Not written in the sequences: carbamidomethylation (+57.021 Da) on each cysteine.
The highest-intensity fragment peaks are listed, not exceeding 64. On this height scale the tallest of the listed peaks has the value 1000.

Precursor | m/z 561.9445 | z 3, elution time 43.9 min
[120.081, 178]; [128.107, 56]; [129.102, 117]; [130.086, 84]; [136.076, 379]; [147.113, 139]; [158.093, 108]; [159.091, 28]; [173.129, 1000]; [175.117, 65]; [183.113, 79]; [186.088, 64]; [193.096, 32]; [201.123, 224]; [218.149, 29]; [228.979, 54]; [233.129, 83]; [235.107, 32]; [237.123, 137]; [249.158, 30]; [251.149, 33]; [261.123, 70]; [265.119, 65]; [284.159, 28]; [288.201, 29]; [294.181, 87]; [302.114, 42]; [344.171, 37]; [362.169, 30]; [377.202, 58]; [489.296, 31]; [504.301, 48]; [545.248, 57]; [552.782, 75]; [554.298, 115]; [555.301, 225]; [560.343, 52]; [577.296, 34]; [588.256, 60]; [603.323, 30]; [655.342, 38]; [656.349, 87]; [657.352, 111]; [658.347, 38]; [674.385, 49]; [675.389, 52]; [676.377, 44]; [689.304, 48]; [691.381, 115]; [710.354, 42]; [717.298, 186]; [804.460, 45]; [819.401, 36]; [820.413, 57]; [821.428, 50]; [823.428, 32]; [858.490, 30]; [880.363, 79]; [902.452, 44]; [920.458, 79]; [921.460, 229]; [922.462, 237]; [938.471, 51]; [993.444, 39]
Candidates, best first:
1) RGMENEYIMAASLAK (99%)
PTMs: none | Calculated monoisotopic mass: 1682.8120 Da | Mass error: -0.2 ppm | Backbone bonds with an ion: 7 of 14 | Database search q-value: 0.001 | Precursor neutral mass: 1682.812 Da | Residues the ladder does not order: R1-N5, A10-L13
Annotation:
y1+ 147.113
y2+ 218.149
y6+ 560.343
y7+ 691.381
y8+ 804.460
b5+ 588.256
b6+ 717.298
b7+ 880.363
b8+ 993.444
y1-H2O+ 129.102
y1-NH3+ 130.086
y2-NH3+ 201.123
a6+ 689.304
imm Y 136.076

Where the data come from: Recorded for this sample: organism: Metallosphaera javensis and Candidatus Micrarchaeota ARM-1; material: whole cells; treatment: co-culture with symbiont ARM-1. The peptides come from proteins digested with trypsin. Mass spectrometer Orbitrap Exploris 480, fragmentation HCD.